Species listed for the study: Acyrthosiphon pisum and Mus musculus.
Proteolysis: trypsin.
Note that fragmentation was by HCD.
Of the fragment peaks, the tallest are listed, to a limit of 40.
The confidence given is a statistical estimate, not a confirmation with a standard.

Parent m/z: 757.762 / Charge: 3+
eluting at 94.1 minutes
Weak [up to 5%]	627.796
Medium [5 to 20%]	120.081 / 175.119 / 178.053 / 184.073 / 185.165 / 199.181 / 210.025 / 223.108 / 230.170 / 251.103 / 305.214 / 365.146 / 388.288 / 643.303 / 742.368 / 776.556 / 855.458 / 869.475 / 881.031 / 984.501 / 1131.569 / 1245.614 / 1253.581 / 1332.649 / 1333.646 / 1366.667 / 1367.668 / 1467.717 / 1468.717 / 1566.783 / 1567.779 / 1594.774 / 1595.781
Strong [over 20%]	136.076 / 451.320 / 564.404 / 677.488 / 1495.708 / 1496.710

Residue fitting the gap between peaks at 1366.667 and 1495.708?
The gap comes to 129.041. The residue that fits is glutamate (E), residue mass 129.043.

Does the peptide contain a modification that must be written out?
Yes. Present: a TMTpro tag on K16.

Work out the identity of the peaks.
451.320: y1
564.404: y2
677.488: y3
776.556: y4
251.103: b2
365.146: b3
1253.581: b10
1366.667: b11
1495.708: b12
1594.774: b13
223.108: a2
1467.717: a12
1566.783: a13
120.081: immonium F
136.076: immonium Y
305.214: intact tag
1367.668: b11 M+1
1468.717: a12 M+1
1496.710: b12 M+1
1567.779: a13 M+1
1595.781: b13 M+1

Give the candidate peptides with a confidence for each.
1) YSNFDILRDELEVILK[+304.2071] - near certain, 99%

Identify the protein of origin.
Neprilysin (Mme, Q61391, Mus musculus), residues 104 to 119.

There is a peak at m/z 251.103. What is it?
m/z 251.103 = b2; the first 2 residues (YS), charge 1+.

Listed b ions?
b2, b3, b10, b11, b12 and b13.

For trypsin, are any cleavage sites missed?
The count is 1, after R8.